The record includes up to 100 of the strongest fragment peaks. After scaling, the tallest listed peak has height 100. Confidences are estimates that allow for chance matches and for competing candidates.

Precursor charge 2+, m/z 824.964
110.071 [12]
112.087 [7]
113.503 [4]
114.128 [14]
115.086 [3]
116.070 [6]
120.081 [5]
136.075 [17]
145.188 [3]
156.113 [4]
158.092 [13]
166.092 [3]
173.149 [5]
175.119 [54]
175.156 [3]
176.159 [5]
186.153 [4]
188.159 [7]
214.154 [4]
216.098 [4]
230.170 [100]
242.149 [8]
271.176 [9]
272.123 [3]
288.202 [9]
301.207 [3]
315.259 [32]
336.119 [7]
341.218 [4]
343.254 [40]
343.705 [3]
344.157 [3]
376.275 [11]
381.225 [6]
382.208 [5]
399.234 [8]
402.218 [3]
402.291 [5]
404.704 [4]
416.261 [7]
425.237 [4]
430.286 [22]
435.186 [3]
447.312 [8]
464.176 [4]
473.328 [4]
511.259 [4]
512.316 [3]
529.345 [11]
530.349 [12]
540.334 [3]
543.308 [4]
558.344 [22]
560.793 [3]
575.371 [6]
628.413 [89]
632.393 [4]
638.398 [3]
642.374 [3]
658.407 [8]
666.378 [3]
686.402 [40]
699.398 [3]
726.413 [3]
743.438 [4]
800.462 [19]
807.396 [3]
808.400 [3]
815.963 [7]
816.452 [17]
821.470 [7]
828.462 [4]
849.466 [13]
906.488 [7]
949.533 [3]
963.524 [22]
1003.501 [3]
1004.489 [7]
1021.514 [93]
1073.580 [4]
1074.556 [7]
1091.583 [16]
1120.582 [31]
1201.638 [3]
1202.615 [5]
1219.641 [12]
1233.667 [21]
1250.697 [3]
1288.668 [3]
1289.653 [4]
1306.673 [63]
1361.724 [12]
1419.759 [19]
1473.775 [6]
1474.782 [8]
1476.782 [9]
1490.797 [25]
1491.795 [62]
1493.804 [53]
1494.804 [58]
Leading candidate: [TMT6plex]-LSQQYGDVLQIR (99%)
Intensity explained: 69%; Cleavages seen: 11 of 11; Measured neutral mass: 1647.913 Da; Stretches of unproven order: none
Peak assignments: [(230.170, "tag ion"), (1021.514, "b7"), (628.413, "y5"), (1306.673, "y11"), (175.119, "y1"), (343.254, "b1"), (686.402, "b4"), (315.259, "a1"), (1120.582, "b8"), (558.344, "b3"), (963.524, "y8"), (430.286, "b2"), (1233.667, "b9"), (800.462, "y7"), (816.452, "precursor-NH3^2"), (136.075, "Y immonium"), (1091.583, "y9"), (158.092, "y1-NH3"), (849.466, "b5"), (1219.641, "y10"), (1361.724, "b10"), (530.349, "a3"), (529.345, "y4"), (288.202, "y2"), (271.176, "y2-NH3"), (658.407, "a4"), (242.149, "LQ internal"), (399.234, "y3-NH3"), (1074.556, "y9-NH3"), (821.470, "a5"), (815.963, "precursor-H2O^2"), (416.261, "y3"), (112.087, "R-NH3 immonium"), (336.119, "YGD internal"), (1004.489, "b7-NH3"), (906.488, "b6"), (1202.615, "y10-NH3"), (402.291, "a2"), (341.218, "VLQ internal"), (743.438, "y6"), (1073.580, "y9-H2O"), (1289.653, "y11-NH3"), (464.176, "QYGD internal"), (216.098, "SQ internal"), (214.154, "LQ-CO internal"), (540.334, "b3-H2O"), (344.157, "SQQ internal"), (726.413, "y6-NH3"), (1288.668, "y11-H2O"), (512.316, "y4-NH3"), (272.123, "GDV internal"), (1201.638, "y10-H2O"), (1003.501, "b7-H2O"), (435.186, "YGDV internal")]

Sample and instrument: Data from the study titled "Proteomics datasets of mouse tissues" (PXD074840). Sample organism: Mus musculus. Experimental condition: strain: C57BL/6N; sex: male and female mixed in TMT set. Digestion enzyme: trypsin. Spectra were acquired by HCD fragmentation; the instrument was Orbitrap Exploris 240.